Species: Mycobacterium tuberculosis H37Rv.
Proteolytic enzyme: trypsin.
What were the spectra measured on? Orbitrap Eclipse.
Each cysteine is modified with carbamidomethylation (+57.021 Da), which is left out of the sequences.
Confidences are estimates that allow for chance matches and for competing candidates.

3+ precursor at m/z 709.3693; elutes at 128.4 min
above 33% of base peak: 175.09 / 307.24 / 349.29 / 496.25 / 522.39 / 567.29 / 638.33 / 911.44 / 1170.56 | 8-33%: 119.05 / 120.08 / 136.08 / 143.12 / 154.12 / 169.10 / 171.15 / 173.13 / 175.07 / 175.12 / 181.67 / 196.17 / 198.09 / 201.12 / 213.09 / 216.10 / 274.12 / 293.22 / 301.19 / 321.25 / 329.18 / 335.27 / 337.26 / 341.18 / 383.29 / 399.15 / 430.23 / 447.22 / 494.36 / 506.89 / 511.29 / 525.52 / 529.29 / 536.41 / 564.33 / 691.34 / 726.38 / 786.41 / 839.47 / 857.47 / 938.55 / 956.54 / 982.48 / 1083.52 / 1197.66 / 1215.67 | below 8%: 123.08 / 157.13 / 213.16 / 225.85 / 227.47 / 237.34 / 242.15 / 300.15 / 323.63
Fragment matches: y1 175.12 | y4 496.25 | y5 567.29 | y6 638.33 | y8 911.44 | y9 982.48 | y10 1083.52 | y11 1170.56 | b3 216.10 | b4 329.18 | b5 430.23 | b6 529.29 | b9 857.47 | b10 956.54 | b13 1215.67 | y8-18^2+ 447.22 | b3-18 198.09 | b6-18 511.29 | b8-18 726.38 | b9-18 839.47 | b10-18 938.55 | b13-18 1197.66 | a4 301.19 | int(TV-28) 173.13 | int(SS) 175.07 | int(TV) 201.12 | int(LV) 213.16 | int(QL) 242.15 | int(AW[Oxidation]) 274.12 | imm(F) 120.08
Best hit: ASGLTVSQLVSTAW[Oxidation]AAASSFR
Probability correct: 75%
Precursor neutral mass: 2125.086 Da